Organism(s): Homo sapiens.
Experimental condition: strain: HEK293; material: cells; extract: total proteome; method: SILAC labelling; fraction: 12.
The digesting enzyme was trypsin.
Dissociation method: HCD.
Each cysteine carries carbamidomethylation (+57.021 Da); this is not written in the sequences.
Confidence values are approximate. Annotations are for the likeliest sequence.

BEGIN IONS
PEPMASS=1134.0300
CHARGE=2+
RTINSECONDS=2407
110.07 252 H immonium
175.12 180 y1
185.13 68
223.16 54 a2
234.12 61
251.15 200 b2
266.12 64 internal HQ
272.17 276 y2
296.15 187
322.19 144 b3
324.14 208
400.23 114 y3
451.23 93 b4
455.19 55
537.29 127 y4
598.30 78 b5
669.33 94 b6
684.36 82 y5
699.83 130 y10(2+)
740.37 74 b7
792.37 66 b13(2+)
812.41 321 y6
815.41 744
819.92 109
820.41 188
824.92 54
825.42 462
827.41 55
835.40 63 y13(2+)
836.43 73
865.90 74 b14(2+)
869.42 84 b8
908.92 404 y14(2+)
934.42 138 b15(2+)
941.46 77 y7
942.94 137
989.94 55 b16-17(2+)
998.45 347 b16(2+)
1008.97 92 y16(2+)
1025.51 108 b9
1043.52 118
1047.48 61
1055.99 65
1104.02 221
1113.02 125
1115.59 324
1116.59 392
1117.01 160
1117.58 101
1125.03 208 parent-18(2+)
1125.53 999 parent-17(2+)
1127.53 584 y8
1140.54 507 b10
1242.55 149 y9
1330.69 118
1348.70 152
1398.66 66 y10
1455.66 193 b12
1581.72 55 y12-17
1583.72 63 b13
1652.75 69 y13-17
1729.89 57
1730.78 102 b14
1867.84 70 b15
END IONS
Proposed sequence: LHAEFAAERDWEQFHQPR
Probability correct: 90%
Other possibilities: none found
Modified residues: none | Molecular formula: C102H143N31O29 | Taxon: Homo sapiens | Neutral mass: 2266.045 Da | Order not shown by the fragments: L1-H2